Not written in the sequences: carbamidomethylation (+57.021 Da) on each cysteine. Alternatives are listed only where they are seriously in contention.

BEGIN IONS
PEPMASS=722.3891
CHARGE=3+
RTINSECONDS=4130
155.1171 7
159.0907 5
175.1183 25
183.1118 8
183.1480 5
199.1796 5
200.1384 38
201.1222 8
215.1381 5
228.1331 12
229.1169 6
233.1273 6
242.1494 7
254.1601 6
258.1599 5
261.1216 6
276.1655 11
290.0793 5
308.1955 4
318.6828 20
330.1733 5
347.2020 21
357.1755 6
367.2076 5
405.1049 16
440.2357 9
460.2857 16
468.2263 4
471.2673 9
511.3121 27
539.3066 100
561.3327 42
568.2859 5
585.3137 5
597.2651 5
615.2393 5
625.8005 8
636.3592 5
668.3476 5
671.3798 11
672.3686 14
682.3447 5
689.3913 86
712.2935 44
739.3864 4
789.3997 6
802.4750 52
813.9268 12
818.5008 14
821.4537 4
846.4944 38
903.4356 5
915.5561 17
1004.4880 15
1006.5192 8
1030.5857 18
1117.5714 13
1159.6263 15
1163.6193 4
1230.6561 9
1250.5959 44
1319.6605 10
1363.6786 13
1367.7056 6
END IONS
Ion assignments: 175.12 -> y(1), 471.27 -> y(4), 585.31 -> y(5), 789.40 -> y(7), 903.44 -> y(8), 1004.49 -> y(9), 1117.57 -> y(10), 1230.66 -> y(11), 1367.71 -> y(12), 228.13 -> b(2), 357.18 -> b(3), 568.29 -> y(5)-NH3, 739.39 -> y(13)-H2O²⁺, 200.14 -> a(2)
Best hit: NIEVTIQHLITNGFNPQAR, 99%
Mods: none | Calculated monoisotopic mass: 2164.1389 Da | Precursor mass error: +3.0 ppm | Explained intensity: 16% | Backbone bonds with an ion: 11 of 18 | Measured neutral mass: 2164.145 Da | Residues whose order the peaks leave open: N1-I2, V4-Q7, G13-F14, P16-A18

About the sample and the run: Source organism: Phaeodactylum tricornutum. Proteolysis was carried out with trypsin. Acquisition was done on Q Exactive Plus.